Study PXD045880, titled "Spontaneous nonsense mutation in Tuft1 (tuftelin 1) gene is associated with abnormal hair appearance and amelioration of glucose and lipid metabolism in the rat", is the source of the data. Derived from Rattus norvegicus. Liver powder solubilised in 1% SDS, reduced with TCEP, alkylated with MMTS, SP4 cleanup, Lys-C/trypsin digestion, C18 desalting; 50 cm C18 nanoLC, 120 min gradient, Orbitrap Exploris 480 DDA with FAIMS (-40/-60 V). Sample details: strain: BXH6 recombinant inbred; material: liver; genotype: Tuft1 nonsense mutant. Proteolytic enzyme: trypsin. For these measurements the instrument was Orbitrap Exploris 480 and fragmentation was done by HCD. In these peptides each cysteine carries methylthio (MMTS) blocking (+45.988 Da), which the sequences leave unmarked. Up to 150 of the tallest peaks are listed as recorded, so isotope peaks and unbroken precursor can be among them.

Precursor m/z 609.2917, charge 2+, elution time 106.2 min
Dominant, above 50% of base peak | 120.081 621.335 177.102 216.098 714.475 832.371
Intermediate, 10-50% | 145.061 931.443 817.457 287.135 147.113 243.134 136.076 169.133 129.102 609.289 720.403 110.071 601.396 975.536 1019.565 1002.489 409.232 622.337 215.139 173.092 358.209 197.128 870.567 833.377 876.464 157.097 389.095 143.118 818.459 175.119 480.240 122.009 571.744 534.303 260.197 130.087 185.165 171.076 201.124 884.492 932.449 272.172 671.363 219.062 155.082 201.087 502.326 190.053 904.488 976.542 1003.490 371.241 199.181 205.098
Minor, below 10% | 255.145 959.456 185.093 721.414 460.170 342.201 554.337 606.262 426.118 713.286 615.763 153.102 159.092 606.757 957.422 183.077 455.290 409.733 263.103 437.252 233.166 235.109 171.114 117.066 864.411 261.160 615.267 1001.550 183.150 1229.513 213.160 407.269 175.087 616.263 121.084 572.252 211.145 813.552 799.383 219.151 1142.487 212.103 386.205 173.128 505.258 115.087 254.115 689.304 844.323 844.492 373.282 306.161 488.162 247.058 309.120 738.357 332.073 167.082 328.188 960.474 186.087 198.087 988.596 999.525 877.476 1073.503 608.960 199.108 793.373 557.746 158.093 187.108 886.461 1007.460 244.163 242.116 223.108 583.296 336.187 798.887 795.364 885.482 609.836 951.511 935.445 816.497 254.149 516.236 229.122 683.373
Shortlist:
- SGAAVCEFFLK - confident
Molecular formula: C55H84N12O15S2
Intensity explained: 28%
Backbone bonds with an ion: 9 of 10
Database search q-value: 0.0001
Neutral mass: 1216.569 Da
Peak annotations: 117.066 -> a2, 120.081 -> F immonium, 121.084 -> F immonium M+1, 129.102 -> y1-H2O, 130.087 -> y1-NH3, 145.061 -> b2, 147.113 -> y1, 198.087 -> b3-H2O, 216.098 -> b3, 260.197 -> y2, 287.135 -> b4, 358.209 -> a5, 386.205 -> b5, 407.269 -> y3, 426.118 -> internal CEF, 554.337 -> y4, 609.289 -> p^2, 683.373 -> y5, 832.371 -> y6, 833.377 -> y6 M+1, 931.443 -> y7, 932.449 -> y7 M+1, 1002.489 -> y8, 1003.490 -> y8 M+1